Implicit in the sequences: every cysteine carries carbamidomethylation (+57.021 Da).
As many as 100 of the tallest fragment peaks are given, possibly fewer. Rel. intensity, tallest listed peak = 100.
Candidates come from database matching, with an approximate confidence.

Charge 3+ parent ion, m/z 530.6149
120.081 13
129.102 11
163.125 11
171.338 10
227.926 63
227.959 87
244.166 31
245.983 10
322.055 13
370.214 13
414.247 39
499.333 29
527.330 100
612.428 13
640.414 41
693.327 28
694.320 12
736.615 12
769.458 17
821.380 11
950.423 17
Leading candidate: GRTVIIEQSW(+31.99)GSPK
Posterior probability: 0.40
Also possible: none
Peak labels:
b5	527.330
b6	640.414
b4	414.247
y2	244.166
a5	499.333
y6	693.327
y8	950.423
b7	769.458
y7	821.380
y1-H2O	129.102

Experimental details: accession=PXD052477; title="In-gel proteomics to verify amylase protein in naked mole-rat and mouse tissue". Organisms in this study: Mus musculus and Heterocephalus glaber. Recorded for this sample: extract: in-gel tryptic digest. The proteins underwent trypsin digestion. Fragmentation by HCD; spectra measured on Orbitrap Exploris 480.